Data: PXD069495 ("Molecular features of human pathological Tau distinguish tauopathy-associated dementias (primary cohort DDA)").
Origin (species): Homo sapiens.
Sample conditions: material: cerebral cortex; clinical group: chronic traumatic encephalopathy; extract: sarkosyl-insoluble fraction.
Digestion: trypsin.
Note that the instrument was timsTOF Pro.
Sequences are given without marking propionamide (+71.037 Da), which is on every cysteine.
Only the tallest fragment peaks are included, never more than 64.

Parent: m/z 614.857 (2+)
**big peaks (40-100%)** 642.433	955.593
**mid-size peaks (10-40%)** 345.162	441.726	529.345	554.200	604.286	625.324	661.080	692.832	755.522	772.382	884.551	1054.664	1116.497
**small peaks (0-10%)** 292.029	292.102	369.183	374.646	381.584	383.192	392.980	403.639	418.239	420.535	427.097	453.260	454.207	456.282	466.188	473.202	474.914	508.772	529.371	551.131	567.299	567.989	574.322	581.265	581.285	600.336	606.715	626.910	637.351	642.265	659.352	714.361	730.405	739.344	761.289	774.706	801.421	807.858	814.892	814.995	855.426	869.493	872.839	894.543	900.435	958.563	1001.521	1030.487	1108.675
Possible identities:
* CVAEIIAGLIR: confident, 99%
PTMs: only the fixed ones | Molecular formula: C54H97N15O15S | Order not fixed by the main ion series: A7-R11
Annotated peaks: b3 (345.162), y5 (529.345), y6 (642.433), y7 (755.522), y8 (884.551), y9 (955.593), y10 (1054.664)